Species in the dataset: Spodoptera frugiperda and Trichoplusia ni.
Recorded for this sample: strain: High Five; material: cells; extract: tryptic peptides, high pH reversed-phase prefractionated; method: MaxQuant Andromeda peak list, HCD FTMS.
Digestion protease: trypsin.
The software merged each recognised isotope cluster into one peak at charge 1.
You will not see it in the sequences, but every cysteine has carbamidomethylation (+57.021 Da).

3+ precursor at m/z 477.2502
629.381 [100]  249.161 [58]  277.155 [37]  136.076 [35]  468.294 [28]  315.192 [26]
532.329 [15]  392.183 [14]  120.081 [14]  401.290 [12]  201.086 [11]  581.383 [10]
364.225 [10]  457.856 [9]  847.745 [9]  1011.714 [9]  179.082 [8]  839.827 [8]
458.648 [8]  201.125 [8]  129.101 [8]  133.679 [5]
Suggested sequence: ITDNEEVPMLLR 0.90
Chemical formula: C61H104N16O21S
Calculated mass: 1428.7283 Da
Precursor mass error: +0.4 ppm
Explained intensity: 35%
Cleavages seen: 3 of 11
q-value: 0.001
Measured neutral mass: 1428.729 Da
Order not fixed by the main ion series: I1-V7, L10-R12
Assigned peaks: 401.290 is y3 | 532.329 is y4 | 629.381 is y5 | 315.192 is y5++